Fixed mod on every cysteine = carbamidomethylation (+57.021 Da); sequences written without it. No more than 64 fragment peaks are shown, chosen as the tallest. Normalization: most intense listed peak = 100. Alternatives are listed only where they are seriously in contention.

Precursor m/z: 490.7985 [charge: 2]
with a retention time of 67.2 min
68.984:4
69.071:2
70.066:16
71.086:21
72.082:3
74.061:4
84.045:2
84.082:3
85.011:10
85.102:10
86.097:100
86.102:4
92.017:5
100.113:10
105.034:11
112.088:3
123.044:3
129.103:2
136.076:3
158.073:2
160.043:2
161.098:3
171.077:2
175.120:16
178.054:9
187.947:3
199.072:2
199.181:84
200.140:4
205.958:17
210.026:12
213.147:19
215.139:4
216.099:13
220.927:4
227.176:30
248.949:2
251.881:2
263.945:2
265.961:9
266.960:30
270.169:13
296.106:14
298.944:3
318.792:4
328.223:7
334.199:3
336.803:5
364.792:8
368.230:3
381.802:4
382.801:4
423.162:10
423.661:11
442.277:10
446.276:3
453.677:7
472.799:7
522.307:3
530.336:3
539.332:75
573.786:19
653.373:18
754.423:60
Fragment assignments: Imm-P 70.07; Imm-T 74.06; Imm-L/I 86.10; Imm-R-NH3 112.09; y1 175.12; a2 199.18; internal IT 215.14; internal TN 216.10; b2 227.18; y5²⁺ 270.17; b3 328.22; y3-NH3 368.23; y4 442.28; y5-NH3 522.31; y5 539.33; y6 653.37; y7 754.42
Top hit: LITNPGPLR
Assignment confidence: firm, 99%
Modified residues: none
Monoisotopic mass: 979.5815 Da
Precursor mass error: +1.0 ppm
Matched intensity: 59%
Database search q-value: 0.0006
Protein's organism: Trypanosoma cruzi
Observed mass: 979.582 Da

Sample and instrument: The study's record names Leishmania tarentolae and Trypanosoma cruzi strain CL Brener. Digestion was done with trypsin. The instrument was Q Exactive.